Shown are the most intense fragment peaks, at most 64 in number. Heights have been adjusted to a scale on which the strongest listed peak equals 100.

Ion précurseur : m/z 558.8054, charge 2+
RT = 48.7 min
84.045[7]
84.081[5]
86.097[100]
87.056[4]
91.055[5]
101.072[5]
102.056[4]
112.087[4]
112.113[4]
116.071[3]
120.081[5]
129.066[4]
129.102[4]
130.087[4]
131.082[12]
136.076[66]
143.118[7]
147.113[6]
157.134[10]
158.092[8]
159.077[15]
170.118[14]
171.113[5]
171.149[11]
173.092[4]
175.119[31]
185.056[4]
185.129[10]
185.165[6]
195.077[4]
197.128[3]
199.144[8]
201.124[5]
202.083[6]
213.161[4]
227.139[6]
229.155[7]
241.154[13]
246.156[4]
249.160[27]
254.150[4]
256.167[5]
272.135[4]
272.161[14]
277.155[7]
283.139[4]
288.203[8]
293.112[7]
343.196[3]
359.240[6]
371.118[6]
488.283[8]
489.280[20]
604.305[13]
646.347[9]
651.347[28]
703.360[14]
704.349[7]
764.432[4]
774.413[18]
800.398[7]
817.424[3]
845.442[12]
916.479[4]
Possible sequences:
* SALAAVDSLNR	confident
Molecular formula: C46H81N15O17
Theoretical neutral mass: 1115.5935 Da
Matched intensity: 40%
Cleavages seen: 6 of 10
Measured neutral mass: 1115.596 Da
Marked peaks:
- immonium L/I, 86.097
- y(1), 175.119
- y(4), 489.280
- y(7), 774.413
- b(2), 159.077
- b(3), 272.161
- y(5), 604.305
- a(2), 131.082
- y(8), 845.442
- y(1)-NH3, 158.092
- int ALA, 256.167
- immonium R-NH3, 112.087
- immonium N, 87.056
- y(2)-NH3, 272.135
- b(3)-H2O, 254.150
- b(4), 343.196

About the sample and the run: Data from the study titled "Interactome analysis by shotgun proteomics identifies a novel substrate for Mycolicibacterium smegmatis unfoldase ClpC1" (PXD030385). The biological material was derived from Mycolicibacterium smegmatis MC2 155. The sample: strain: MC2155; treatment: anti-FLAG co-immunoprecipitation. Digested with trypsin. The mass spectrometer was Q Exactive.